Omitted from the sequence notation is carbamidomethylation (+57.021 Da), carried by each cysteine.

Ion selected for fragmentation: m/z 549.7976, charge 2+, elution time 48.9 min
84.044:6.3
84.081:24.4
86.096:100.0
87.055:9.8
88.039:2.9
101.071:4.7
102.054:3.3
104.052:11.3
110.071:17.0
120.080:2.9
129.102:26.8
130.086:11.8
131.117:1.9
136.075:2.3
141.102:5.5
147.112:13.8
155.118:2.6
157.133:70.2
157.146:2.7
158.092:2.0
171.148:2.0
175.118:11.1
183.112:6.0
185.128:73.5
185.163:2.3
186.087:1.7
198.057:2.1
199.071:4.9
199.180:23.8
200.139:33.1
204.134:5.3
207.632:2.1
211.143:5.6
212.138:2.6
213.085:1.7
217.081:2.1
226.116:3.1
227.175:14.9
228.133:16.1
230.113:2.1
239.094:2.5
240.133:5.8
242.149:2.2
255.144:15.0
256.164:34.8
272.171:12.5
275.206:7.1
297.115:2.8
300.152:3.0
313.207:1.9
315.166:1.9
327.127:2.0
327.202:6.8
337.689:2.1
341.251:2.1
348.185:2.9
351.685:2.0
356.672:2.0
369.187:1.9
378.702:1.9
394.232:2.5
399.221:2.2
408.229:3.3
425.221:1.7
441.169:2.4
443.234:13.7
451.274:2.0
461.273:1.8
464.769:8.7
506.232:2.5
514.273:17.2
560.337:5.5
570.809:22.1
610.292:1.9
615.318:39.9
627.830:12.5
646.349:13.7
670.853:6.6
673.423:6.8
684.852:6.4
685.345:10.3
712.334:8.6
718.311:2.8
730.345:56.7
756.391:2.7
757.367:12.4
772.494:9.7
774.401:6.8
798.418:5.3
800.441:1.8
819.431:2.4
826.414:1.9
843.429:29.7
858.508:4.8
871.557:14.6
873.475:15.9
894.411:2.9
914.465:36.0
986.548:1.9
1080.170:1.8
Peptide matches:
1. ALALDTAGNPR - 99%
Modifications: none; Chemical formula: C46H79N15O16; Monoisotopic mass: 1097.5829 Da; Precursor mass error: -2.1 ppm; Backbone bonds with an ion: 8 of 10; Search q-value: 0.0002; Organism: Mytilus edulis; Residues whose order the peaks leave open: A1-L2, G8-N9
Assignments:
m/z 86.096: L/I immonium
m/z 87.055: N immonium
m/z 88.039: D immonium
m/z 157.133: a2
m/z 158.092: y1-NH3
m/z 175.118: y1
m/z 185.128: b2
m/z 199.071: internal-DT-H2O
m/z 217.081: internal-DT
m/z 230.113: internal-TAG
m/z 255.144: y2-NH3
m/z 256.164: b3
m/z 272.171: y2
m/z 300.152: internal-ALD
m/z 356.672: y7-H2O 2+
m/z 369.187: y3-NH3
m/z 425.221: y4-H2O
m/z 443.234: y4
m/z 514.273: y5
m/z 615.318: y6
m/z 712.334: y7-H2O
m/z 730.345: y7
m/z 843.429: y8
m/z 914.465: y9

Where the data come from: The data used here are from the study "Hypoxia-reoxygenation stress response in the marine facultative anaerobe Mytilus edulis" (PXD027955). The sample was taken from Mytilus edulis. Sample details: material: digestive gland mitochondria; extract: phosphoprotein enrichment; treatment: hypoxia-reoxygenation (10 min anoxia, 15 min reoxygenation). Digestion was done with trypsin. Measurements were performed with Q Exactive as the instrument.